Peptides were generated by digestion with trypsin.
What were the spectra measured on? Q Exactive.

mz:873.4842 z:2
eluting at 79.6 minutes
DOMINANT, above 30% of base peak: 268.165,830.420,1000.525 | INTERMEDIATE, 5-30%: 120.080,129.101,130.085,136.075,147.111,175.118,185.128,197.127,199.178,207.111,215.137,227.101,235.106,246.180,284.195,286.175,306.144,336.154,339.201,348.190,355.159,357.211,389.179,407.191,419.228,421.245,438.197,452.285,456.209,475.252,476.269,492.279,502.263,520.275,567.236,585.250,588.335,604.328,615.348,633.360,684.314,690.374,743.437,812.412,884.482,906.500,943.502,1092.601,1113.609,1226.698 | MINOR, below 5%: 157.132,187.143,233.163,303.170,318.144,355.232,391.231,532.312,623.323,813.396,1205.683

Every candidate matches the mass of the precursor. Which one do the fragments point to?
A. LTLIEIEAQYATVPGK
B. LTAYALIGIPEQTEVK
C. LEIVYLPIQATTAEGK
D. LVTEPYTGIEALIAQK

B fits best. The counts of b and y ions that match are 2 for A, 13 for B, 1 for C and 1 for D.

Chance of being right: 99%
Annotated peaks:
ion	m/z
y1-H2O	129.101
y1-NH3	130.085
imm. Y	136.075
y1	147.111
int(AL-CO)	157.132
int(AL)	185.128
a2	187.143
b2-H2O	197.127
int(AY-CO)	207.111
b2	215.137
int(PE)	227.101
int(AY)	235.106
y2	246.180
b3-H2O	268.165
int(LIG)	284.195
b3	286.175
int(AYA)	306.144
int(TAY-H2O)	318.144
int(TAY)	336.154
int(YAL)	348.190
int(PEQ)	355.159
int(ALIG)	355.232
y3-H2O	357.211
int(TAYA)	407.191
int(AYAL)	419.228
int(PEQT)	456.209
y4	476.269
a5	492.279
b5-H2O	502.263
b5	520.275
int(PEQTE)	585.250
y5	604.328
b6-H2O	615.348
b6	633.360
int(PEQTEV)	684.314
y7-H2O	812.412
y7-NH3	813.396
y7	830.420
y8	943.502
y9	1000.525
y10	1113.609
y11	1226.698